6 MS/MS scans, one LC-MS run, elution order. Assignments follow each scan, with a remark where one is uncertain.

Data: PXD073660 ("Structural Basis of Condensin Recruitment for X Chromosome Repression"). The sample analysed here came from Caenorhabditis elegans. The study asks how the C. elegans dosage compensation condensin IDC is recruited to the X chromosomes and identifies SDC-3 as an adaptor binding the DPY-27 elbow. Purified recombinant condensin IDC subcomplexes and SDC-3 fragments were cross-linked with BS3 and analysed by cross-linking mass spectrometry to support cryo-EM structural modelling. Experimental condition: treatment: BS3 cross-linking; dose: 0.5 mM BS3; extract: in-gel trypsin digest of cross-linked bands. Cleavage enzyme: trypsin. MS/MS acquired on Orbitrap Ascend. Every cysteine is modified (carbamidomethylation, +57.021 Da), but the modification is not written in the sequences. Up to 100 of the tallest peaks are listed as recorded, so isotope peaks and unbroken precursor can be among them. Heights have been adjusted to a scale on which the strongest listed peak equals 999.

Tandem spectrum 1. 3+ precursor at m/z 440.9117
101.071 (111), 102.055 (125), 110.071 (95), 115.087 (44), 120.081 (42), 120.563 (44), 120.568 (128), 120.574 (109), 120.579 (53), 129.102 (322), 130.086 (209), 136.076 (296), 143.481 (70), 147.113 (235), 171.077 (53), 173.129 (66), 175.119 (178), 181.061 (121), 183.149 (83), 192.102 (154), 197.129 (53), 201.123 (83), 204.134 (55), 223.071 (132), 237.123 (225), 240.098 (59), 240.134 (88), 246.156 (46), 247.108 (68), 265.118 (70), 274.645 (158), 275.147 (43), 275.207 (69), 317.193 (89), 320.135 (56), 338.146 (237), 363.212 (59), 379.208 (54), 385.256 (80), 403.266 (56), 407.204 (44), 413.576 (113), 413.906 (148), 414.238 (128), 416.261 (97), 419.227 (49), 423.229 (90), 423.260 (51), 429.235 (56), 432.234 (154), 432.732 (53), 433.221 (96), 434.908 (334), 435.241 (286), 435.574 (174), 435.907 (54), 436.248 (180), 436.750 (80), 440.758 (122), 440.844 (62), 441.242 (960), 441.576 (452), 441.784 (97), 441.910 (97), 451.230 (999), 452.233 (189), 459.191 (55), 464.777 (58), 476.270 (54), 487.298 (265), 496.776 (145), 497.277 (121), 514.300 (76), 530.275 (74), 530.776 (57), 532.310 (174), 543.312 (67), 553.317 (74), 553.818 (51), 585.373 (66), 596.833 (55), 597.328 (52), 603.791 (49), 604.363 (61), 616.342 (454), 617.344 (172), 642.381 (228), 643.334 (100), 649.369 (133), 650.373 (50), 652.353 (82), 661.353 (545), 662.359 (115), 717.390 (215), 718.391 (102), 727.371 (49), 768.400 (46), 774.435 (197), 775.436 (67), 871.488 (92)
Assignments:
y1 +K	147.11
y4 +ETV	476.27
y5 +K	604.36
y7^2 +LQ	423.26
y8^2 +M[Oxidation]	496.78
y9^2 +I	553.32
y10^2 +S	596.83
b7^2	423.23
y1-H2O	129.10
y1-NH3	130.09
y8-CH4SO^2	464.78
b4-NH3	459.19
a1	101.07
precursor-H2O^3	434.91
immonium E	102.06
precursor-H2O^3+i	435.24
precursor-H2O^3+2i	435.57
precursor-H2O^3+3i	435.91
y8^2+i	497.28
y9^2+i	553.82
Putative peptide: QSIM[Oxidation]LQKETVK
Reliability: fairly confident
Calculated monoisotopic mass: 1319.7119 Da; Cleavages seen: 7 of 10; Neutral mass: 1319.713 Da; Order not shown by the fragments: L5-Q6, E8-V10

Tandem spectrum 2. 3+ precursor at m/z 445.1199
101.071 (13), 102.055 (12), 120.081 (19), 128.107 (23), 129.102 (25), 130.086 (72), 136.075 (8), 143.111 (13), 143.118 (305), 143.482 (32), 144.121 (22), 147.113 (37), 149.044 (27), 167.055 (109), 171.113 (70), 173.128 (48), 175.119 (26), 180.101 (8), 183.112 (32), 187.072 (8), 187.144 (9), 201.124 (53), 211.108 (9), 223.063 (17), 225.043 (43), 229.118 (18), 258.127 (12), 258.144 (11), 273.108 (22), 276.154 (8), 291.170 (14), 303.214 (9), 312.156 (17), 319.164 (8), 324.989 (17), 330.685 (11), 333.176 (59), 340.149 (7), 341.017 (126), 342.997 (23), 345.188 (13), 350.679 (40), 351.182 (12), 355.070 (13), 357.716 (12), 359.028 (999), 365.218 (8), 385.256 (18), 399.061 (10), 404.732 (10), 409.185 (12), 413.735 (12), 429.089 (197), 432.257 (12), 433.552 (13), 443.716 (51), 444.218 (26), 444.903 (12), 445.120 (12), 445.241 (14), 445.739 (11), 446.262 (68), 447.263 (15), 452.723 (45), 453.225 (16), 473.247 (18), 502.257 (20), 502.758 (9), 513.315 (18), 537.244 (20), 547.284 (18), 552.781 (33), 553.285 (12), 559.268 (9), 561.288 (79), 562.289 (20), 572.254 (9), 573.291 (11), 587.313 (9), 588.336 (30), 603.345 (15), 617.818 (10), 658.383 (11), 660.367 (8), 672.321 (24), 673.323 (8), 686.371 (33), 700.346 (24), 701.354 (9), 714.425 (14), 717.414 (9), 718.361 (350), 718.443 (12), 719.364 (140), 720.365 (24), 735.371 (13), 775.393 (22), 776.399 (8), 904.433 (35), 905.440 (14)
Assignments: none
Putative peptide: unassigned
Neutral mass: 1332.338 Da

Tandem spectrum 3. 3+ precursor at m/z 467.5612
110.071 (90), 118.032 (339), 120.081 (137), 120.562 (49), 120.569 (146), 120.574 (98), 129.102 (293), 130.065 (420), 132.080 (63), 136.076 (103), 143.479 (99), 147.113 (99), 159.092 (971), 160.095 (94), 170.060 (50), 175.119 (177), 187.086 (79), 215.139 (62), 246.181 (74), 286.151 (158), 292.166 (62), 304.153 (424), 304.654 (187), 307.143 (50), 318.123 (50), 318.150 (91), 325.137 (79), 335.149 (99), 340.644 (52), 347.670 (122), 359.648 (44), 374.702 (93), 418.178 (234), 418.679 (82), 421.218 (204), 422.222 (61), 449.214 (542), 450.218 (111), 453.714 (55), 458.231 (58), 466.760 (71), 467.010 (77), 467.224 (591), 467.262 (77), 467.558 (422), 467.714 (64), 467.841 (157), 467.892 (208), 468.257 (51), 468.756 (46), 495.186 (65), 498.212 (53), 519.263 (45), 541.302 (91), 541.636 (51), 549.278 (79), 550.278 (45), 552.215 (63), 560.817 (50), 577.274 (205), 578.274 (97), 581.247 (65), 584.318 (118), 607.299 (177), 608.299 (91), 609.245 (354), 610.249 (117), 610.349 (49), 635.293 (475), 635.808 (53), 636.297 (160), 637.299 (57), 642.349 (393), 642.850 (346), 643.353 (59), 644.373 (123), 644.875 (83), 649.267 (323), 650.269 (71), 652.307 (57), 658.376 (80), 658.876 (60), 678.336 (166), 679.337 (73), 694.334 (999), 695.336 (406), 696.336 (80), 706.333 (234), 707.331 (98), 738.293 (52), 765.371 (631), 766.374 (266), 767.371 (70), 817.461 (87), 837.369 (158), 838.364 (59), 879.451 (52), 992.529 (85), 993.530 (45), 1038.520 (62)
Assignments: none
Putative peptide: unidentified
Neutral mass: 1399.662 Da

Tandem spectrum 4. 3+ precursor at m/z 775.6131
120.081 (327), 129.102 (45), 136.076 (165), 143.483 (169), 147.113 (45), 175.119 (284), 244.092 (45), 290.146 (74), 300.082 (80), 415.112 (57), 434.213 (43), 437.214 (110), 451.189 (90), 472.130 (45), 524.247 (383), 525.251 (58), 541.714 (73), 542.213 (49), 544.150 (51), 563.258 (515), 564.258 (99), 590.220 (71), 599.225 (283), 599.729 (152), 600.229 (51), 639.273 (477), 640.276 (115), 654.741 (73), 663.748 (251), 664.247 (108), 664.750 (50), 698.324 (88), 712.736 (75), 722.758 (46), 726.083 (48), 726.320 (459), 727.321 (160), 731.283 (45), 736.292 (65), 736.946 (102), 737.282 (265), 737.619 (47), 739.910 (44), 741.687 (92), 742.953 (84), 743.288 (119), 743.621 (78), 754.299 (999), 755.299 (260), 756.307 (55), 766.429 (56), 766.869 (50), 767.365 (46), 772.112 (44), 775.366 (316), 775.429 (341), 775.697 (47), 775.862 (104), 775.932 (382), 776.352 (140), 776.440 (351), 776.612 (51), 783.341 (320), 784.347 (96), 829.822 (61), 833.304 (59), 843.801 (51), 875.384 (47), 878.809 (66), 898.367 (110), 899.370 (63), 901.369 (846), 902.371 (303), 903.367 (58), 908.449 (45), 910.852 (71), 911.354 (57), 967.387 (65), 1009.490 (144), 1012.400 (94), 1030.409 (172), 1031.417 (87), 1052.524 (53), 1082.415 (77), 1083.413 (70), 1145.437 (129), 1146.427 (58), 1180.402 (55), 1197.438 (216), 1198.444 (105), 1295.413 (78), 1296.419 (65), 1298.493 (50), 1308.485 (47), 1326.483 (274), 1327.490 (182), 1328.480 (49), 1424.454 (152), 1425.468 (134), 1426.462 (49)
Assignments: none
Putative peptide: no reliable match
Neutral mass: 2323.817 Da

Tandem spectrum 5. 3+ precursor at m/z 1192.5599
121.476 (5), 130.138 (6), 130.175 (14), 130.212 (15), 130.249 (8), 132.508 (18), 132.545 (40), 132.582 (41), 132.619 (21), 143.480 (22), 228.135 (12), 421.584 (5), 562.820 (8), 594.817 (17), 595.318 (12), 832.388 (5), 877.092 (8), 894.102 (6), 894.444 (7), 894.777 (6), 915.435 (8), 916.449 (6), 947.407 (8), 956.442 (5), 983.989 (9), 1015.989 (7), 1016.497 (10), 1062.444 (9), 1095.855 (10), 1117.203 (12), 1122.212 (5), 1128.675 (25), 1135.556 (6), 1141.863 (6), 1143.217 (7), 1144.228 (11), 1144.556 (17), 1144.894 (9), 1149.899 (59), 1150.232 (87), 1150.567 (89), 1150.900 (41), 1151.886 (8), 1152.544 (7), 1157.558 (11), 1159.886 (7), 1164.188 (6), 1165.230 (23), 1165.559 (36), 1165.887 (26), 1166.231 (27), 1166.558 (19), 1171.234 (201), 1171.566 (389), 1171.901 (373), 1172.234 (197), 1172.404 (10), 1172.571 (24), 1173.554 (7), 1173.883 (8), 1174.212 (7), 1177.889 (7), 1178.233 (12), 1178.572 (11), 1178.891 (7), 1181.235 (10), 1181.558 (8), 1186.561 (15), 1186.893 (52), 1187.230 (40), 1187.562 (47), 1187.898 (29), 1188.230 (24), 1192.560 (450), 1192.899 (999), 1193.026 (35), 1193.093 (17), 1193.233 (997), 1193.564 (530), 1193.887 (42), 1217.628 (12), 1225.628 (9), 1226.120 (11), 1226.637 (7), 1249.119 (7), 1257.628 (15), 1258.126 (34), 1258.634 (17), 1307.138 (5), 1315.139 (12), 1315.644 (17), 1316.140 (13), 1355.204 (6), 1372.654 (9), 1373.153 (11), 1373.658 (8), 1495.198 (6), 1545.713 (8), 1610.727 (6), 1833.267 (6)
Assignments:
y9^2	594.82
y16^2	1015.99
y20^2	1257.63
y21^2 +D	1315.14
y22^2 +D	1372.65
b2 +VQ	228.14
b7	832.39
b8 +D	947.41
b9 +D	1062.44
b13	1545.71
y9-CH4SO^2	562.82
y16-CH4SO^2	983.99
y20-CH4SO^2	1225.63
y20-NH3^2	1249.12
precursor-CH4SO^3	1171.23
precursor-H2O^3	1186.56
precursor-NH3^3	1186.89
precursor^3	1192.56
y9^2+i	595.32
y16^2+i	1016.50
precursor-CH4SO^3+i	1171.57
precursor-CH4SO^3+2i	1171.90
precursor-CH4SO^3+3i	1172.23
precursor-NH3^3+i	1187.23
precursor-NH3^3+2i	1187.56
precursor-NH3^3+3i	1187.90
precursor^3+i	1192.90
precursor^3+2i	1193.23
precursor^3+3i	1193.56
y20-CH4SO^2+i	1226.12
y20^2+i	1258.13
y20^2+2i	1258.63
y21^2+i	1315.64
y21^2+2i	1316.14
y22^2+i	1373.15
y22^2+2i	1373.66
Putative peptide: VQLTQM[Oxidation]DDDQLLENEQEARDRNNQIM[Oxidation]QLR
Reliability: tentative
Neutral mass: 3574.658 Da

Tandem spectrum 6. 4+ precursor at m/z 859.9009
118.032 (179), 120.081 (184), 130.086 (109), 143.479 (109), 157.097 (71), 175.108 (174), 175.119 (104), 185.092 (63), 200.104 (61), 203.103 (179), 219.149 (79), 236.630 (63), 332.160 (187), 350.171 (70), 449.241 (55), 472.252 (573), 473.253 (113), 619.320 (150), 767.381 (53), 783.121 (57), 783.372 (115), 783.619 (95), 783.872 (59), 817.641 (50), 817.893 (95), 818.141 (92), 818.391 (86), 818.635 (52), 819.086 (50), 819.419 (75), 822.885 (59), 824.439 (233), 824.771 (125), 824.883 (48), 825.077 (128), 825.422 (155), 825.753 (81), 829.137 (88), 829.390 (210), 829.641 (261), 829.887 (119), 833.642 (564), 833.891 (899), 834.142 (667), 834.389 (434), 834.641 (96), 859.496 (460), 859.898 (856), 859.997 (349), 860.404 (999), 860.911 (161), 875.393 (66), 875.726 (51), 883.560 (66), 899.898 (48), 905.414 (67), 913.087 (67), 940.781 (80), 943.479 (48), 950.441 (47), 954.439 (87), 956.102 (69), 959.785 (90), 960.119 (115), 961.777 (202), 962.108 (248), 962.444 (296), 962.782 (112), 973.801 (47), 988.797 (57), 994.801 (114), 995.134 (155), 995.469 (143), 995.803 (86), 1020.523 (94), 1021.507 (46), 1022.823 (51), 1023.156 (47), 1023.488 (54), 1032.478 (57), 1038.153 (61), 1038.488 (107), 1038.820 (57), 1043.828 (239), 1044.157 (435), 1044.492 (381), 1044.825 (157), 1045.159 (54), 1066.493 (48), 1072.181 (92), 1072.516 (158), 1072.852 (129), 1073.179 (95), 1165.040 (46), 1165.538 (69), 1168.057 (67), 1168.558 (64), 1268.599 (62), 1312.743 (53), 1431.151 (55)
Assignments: none
Putative peptide: no peptide assigned
Neutral mass: 3435.574 Da